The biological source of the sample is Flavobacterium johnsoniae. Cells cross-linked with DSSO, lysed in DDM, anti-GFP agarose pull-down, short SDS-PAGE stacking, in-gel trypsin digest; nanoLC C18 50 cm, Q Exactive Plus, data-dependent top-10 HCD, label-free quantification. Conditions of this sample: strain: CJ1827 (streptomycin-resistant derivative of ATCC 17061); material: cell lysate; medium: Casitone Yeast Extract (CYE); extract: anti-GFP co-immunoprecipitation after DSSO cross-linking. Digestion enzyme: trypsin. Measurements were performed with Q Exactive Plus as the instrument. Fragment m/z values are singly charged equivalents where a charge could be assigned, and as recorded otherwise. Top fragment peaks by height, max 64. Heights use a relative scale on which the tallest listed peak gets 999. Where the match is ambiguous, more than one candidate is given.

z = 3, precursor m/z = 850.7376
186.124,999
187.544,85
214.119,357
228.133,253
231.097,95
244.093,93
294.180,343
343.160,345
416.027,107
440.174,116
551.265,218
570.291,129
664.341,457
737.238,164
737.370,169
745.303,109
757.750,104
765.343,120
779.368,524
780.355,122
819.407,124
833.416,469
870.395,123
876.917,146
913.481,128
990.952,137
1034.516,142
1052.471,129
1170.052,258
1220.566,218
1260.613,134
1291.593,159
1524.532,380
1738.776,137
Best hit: NVENINNGLYQAGEH(cam)FQGVDFK
Probability correct: 0.25
Competing matches: NVENINNGLYQAGEHFQGVD(cam)FK [0.10]
Ions assigned, taking the likeliest candidate: a2 (186.124); b2 (214.119); b3 (343.160); y2 (294.180); int NI (228.133); y10 (1220.566); y11 (1291.593); y15^2 (876.917); y8 (1034.516); y17^2 (990.952); b5 (570.291); b7-H2O (780.355); b4-NH3 (440.174); int EN (244.093)